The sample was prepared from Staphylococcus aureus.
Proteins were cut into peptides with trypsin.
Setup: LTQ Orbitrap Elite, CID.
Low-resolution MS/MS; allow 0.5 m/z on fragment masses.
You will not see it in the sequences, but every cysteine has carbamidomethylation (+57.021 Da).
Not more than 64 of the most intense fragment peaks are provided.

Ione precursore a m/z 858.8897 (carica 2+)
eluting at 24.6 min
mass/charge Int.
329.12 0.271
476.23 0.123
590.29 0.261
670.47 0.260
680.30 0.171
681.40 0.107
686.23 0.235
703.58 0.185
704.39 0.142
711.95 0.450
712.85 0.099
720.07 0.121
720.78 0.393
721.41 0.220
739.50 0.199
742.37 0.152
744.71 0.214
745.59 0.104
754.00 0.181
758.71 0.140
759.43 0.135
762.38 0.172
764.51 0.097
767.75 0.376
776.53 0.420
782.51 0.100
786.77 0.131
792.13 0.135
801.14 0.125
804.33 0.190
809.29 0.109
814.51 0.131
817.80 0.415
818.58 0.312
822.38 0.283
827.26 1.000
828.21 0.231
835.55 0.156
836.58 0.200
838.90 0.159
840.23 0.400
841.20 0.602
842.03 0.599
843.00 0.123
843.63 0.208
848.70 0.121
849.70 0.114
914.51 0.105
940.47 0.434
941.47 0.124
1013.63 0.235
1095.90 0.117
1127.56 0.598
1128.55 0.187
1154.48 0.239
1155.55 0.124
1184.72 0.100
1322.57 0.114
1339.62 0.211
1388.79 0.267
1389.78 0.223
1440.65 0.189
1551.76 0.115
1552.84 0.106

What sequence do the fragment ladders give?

Neutral precursor mass: 1715.765 Da, from m/z 858.8897 at charge 2+.

In the y series, reading runs from the C-terminus and begins at water plus a proton (19.018):
y2 329.12: +310.10 = a mass that would fit F + Y, or M(+15.99) + Y
y3 476.23: +147.11 = a mass that would fit F, or M(+15.99)
y? 590.29: +114.06 = a mass that would fit N, or G + G
y? 940.47: +350.18 = a gap, left open
y? 1154.48: +214.01 = a mass that would fit D + V, or L/I + T
y? 1339.62: +185.14 = a mass that would fit A + N, or G + K/Q
y? 1440.65: +101.03 = T
MH+ - last y ion: 276.12 = a mass that would fit E + F, or E + M(+15.99), or L/I + Y

The b series is read from the N-terminus and starts from a proton (1.007):
b? 914.51: +913.50 = a gap, left open
b? 1013.63: +99.12 = V
b? 1127.56: +113.93 = N
b? 1184.72: +57.16 = G
b? 1388.79: +204.07 = a mass that would fit F + G, or G + M(+15.99)
b? 1551.76: +162.97 = Y
Between the last b ion and the whole peptide (MH+ - H2O): 147.00 = a mass that would fit F, or M(+15.99)

From b 914.51, y 940.47 and the neutral mass: 137.20 = H
From b 1184.72, y 476.23 and the neutral mass: 56.83 = G

Putting the steps together: <gap 276.12>T<gap 185.14><gap 214.01>HVNGG<gap 147.11>Y<gap 147.00>. This is not a full sequence.

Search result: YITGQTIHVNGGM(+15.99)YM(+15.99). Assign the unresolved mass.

Gap 276.12 -> YI (276.147)
Gap 185.14 -> GQ (185.080)
Gap 214.01 -> TI (214.132)
Gap 147.11 -> M(+15.99) (147.035)
Gap 147.00 -> M(+15.99) (147.035)
Total: 1715.765 Da calculated, 1715.765 Da from the precursor.

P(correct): 99%
Peaks accounted for: 1127.56 [b10], 711.95 [y13-H2O 2+], 940.47 [y8], 776.53 [b14 2+], 720.78 [y13 2+], 329.12 [y2], 1388.79 [b13], 590.29 [y5], 670.47 [y12 2+], 1154.48 [y10], 1013.63 [b9], 1389.78 [b13 isotope], 1339.62 [y12], 1440.65 [y13], 1128.55 [b10 isotope], 759.43 [b7-H2O], 941.47 [y8 isotope], 1155.55 [y10 isotope], 476.23 [y3], 1551.76 [b14], 1322.57 [y12-NH3], 1552.84 [b14 isotope], 914.51 [b8], 1184.72 [b11]